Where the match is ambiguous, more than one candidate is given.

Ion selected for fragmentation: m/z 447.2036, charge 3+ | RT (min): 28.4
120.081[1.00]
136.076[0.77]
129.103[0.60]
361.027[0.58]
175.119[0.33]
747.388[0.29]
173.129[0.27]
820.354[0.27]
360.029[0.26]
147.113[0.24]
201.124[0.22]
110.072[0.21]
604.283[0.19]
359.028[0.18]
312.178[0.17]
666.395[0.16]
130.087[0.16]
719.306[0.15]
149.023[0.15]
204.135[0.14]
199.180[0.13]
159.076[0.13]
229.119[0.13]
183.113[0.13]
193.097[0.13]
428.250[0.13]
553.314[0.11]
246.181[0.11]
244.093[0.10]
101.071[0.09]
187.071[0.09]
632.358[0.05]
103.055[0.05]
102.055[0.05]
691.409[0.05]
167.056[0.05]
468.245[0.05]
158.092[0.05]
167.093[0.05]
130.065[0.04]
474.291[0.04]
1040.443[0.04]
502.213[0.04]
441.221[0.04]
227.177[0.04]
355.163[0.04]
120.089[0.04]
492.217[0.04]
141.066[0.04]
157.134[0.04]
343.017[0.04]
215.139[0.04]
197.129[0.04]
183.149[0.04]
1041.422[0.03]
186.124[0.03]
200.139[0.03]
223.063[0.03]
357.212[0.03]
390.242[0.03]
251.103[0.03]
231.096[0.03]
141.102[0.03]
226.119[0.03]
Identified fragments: 136.076: immonium Y, 175.119: y1, 820.354: y6, 201.124: a2, 110.072: immonium H, 604.283: y4, 312.178: y2, 719.306: y5, 229.119: b2, 244.093: internal DAG, 102.055: immonium E, 158.092: y1-17, 1040.443: y8, 441.221: y3, 492.217: y7^2+
Ranked matches: {"LDAGYTDYEHR": "secure"}
PTMs: none
Molecular formula: C58H82N16O21
Calculated monoisotopic mass: 1338.5840 Da
Share of listed intensity explained: 31%
Bonds covered: 9 of 10
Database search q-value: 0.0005
Stretches of unproven order: L1-D2

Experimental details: Protease for the digest: trypsin. Instrument and fragmentation method: Q Exactive HF, HCD.